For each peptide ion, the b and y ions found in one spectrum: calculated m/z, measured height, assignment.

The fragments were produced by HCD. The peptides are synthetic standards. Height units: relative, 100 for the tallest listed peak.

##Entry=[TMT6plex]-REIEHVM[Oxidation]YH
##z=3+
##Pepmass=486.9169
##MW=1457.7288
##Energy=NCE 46
156.077 -> I=100 "y1"
258.161 -> I=11 "b2++"
319.140 -> I=7 "y2"
379.224 -> I=55 "b4++"
386.271 -> I=9 "b1"
447.753 -> I=49 "b5++"
497.288 -> I=4 "b6++"
515.314 -> I=6 "b2"
628.398 -> I=6 "b3"
757.441 -> I=34 "b4"
894.500 -> I=14 "b5"
$$$$

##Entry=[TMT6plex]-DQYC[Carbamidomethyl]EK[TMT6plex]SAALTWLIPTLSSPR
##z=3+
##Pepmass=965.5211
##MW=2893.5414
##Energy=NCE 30
175.119 -> I=3 "y1"
272.172 -> I=7 "y2"
345.197 -> I=15 "b1"
359.204 -> I=3 "y3"
379.214 -> I=3 "y7++"
446.236 -> I=5 "y4"
473.256 -> I=6 "b2"
559.320 -> I=3 "y5"
636.319 -> I=5 "b3"
641.829 -> I=9 "b6++"
660.367 -> I=4 "y6"
685.345 -> I=11 "b7++"
720.863 -> I=21 "b8++"
756.382 -> I=40 "b9++"
757.420 -> I=100 "y7"
812.924 -> I=37 "b10++"
863.448 -> I=33 "b11++"
870.504 -> I=29 "y8"
925.392 -> I=7 "b5"
956.487 -> I=24 "b12++"
983.588 -> I=22 "y9"
985.585 -> I=11 "y16++"
1013.029 -> I=32 "b13++"
1069.571 -> I=17 "b14++"
1169.668 -> I=18 "y10"
1268.680 -> I=3 "b18++"
1270.715 -> I=16 "y11"
1383.799 -> I=6 "y12"
1454.837 -> I=4 "y13"
1525.874 -> I=3 "y14"
$$$$

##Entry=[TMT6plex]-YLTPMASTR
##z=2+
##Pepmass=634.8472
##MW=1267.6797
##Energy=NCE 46
175.119 -> I=84 "y1"
276.167 -> I=9 "y2"
363.199 -> I=10 "y3"
393.234 -> I=100 "b1"
434.236 -> I=13 "y4"
506.318 -> I=64 "b2"
565.276 -> I=5 "y5"
607.365 -> I=95 "b3"
662.329 -> I=24 "y6"
763.377 -> I=5 "y7"
835.459 -> I=10 "b5"
876.461 -> I=5 "y8"
$$$$

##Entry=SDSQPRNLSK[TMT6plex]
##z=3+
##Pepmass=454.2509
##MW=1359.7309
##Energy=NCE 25
203.066 -> I=21 "b2"
232.158 -> I=1 "y2++"
290.098 -> I=3 "b3"
376.276 -> I=9 "y1"
418.157 -> I=2 "b4"
423.772 -> I=3 "y5++"
449.723 -> I=2 "b8++"
463.308 -> I=16 "y2"
472.298 -> I=100 "y6++"
536.327 -> I=12 "y7++"
576.392 -> I=1 "y3"
579.843 -> I=76 "y8++"
637.357 -> I=14 "y9++"
690.435 -> I=2 "y4"
785.354 -> I=3 "b7"
$$$$

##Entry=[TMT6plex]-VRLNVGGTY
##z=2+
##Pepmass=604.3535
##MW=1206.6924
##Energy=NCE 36
182.081 -> I=100 "y1"
283.129 -> I=54 "y2"
329.239 -> I=11 "b1"
356.737 -> I=45 "b4++"
406.271 -> I=17 "b5++"
434.782 -> I=43 "b6++"
463.293 -> I=57 "b7++"
485.340 -> I=14 "b2"
513.817 -> I=66 "b8++"
712.467 -> I=40 "b4"
811.535 -> I=9 "b5"
868.557 -> I=28 "b6"
879.468 -> I=15 "y8"
925.578 -> I=58 "b7"
1026.626 -> I=18 "b8"
$$$$

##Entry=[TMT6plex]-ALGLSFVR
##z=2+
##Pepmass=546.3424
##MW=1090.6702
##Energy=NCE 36
175.119 -> I=95 "y1"
274.187 -> I=7 "y2"
301.207 -> I=42 "b1"
414.291 -> I=20 "b2"
421.256 -> I=5 "y3"
471.313 -> I=29 "b3"
508.288 -> I=7 "y4"
584.397 -> I=43 "b4"
621.372 -> I=4 "y5"
671.429 -> I=100 "b5"
678.393 -> I=33 "y6"
791.477 -> I=45 "y7"
818.497 -> I=69 "b6"
917.566 -> I=26 "b7"
$$$$

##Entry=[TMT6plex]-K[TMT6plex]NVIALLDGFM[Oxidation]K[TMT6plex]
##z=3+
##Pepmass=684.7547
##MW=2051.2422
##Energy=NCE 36
262.159 -> I=1 "y2++"
294.218 -> I=2 "b1++"
335.693 -> I=2 "y3++"
351.239 -> I=7 "b2++"
376.276 -> I=11 "y1"
400.773 -> I=32 "b3++"
457.315 -> I=44 "b4++"
492.834 -> I=82 "b5++"
523.311 -> I=7 "y2"
549.376 -> I=60 "b6++"
587.428 -> I=2 "b1"
605.918 -> I=20 "b7++"
663.431 -> I=100 "b8++"
670.380 -> I=3 "y3"
691.942 -> I=13 "b9++"
701.471 -> I=2 "b2"
727.401 -> I=11 "y4"
765.476 -> I=4 "b10++"
800.539 -> I=5 "b3"
842.428 -> I=14 "y5"
913.624 -> I=6 "b4"
955.512 -> I=8 "y6"
984.661 -> I=9 "b5"
1068.596 -> I=3 "y7"
1097.745 -> I=6 "b6"
1139.633 -> I=4 "y8"
1210.829 -> I=2 "b7"
1252.717 -> I=1 "y9"
1325.856 -> I=3 "b8"
1382.877 -> I=1 "b9"
$$$$

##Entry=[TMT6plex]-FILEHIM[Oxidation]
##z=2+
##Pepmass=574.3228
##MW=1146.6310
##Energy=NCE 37
166.053 -> I=18 "y1"
279.137 -> I=18 "y2"
377.239 -> I=12 "b1"
416.196 -> I=6 "y3"
435.258 -> I=64 "b5++"
490.323 -> I=22 "b2"
491.800 -> I=3 "b6++"
603.407 -> I=25 "b3"
732.449 -> I=100 "b4"
869.508 -> I=11 "b5"
$$$$

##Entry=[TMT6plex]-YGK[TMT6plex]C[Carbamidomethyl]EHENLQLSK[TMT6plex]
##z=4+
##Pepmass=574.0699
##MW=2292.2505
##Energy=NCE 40
376.276 -> I=34 "y1"
393.234 -> I=4 "b1"
404.260 -> I=12 "b3++"
411.887 -> I=39 "b6+++"
454.901 -> I=44 "b7+++"
463.308 -> I=85 "y2"
484.275 -> I=18 "b4++"
492.915 -> I=59 "b8+++"
530.610 -> I=19 "b9+++"
548.797 -> I=100 "b5++"
576.392 -> I=60 "y3"
617.326 -> I=42 "b6++"
681.847 -> I=16 "b7++"
704.450 -> I=21 "y4"
738.869 -> I=30 "b8++"
795.411 -> I=6 "b9++"
817.534 -> I=5 "y5"
859.440 -> I=2 "b10++"
931.577 -> I=4 "y6"
1096.586 -> I=2 "b5"
$$$$

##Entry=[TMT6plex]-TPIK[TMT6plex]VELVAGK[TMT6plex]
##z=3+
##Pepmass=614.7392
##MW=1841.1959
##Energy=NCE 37
331.218 -> I=100 "b1"
376.276 -> I=31 "y1"
428.271 -> I=1 "b2"
433.297 -> I=61 "y2"
449.810 -> I=35 "b4++"
499.344 -> I=28 "b5++"
504.334 -> I=85 "y3"
541.355 -> I=14 "b3"
563.865 -> I=74 "b6++"
603.403 -> I=37 "y4"
620.407 -> I=23 "b7++"
$$$$

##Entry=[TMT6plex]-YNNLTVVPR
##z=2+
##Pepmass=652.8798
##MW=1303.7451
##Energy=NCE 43
175.119 -> I=51 "y1"
272.172 -> I=85 "y2"
371.240 -> I=21 "y3"
393.234 -> I=35 "b1"
470.309 -> I=14 "y4"
507.276 -> I=36 "b2"
571.356 -> I=17 "y5"
621.319 -> I=100 "b3"
684.440 -> I=12 "y6"
734.403 -> I=52 "b4"
798.483 -> I=10 "y7"
835.451 -> I=78 "b5"
912.526 -> I=19 "y8"
934.520 -> I=25 "b6"
1033.588 -> I=7 "b7"
$$$$

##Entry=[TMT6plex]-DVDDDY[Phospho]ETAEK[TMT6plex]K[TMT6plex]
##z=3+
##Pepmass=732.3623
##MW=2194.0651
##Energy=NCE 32
345.197 -> I=34 "b1"
367.270 -> I=49 "y2++"
376.276 -> I=36 "y1"
431.792 -> I=24 "y3++"
444.266 -> I=22 "b2"
467.310 -> I=26 "y4++"
517.834 -> I=52 "y5++"
559.292 -> I=63 "b3"
674.319 -> I=42 "b4"
703.870 -> I=100 "y7++"
761.384 -> I=74 "y8++"
789.346 -> I=54 "b5"
818.897 -> I=62 "y9++"
876.411 -> I=23 "y10++"
910.406 -> I=23 "b11++"
925.945 -> I=37 "y11++"
1161.419 -> I=15 "b7"
1462.546 -> I=6 "b10"
$$$$

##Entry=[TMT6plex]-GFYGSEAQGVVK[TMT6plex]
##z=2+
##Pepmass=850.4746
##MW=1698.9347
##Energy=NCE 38
287.192 -> I=41 "b1"
376.276 -> I=100 "y1"
434.260 -> I=55 "b2"
475.344 -> I=58 "y2"
574.413 -> I=12 "y3"
597.323 -> I=28 "b3"
631.434 -> I=43 "y4"
654.345 -> I=22 "b4"
741.377 -> I=20 "b5"
759.493 -> I=17 "y5"
830.530 -> I=22 "y6"
870.419 -> I=50 "b6"
941.457 -> I=25 "b7"
959.572 -> I=6 "y7"
1046.604 -> I=7 "y8"
1069.515 -> I=25 "b8"
1103.626 -> I=16 "y9"
1126.537 -> I=33 "b9"
1225.605 -> I=25 "b10"
1266.689 -> I=9 "y10"
1324.673 -> I=13 "b11"
1413.758 -> I=3 "y11"
$$$$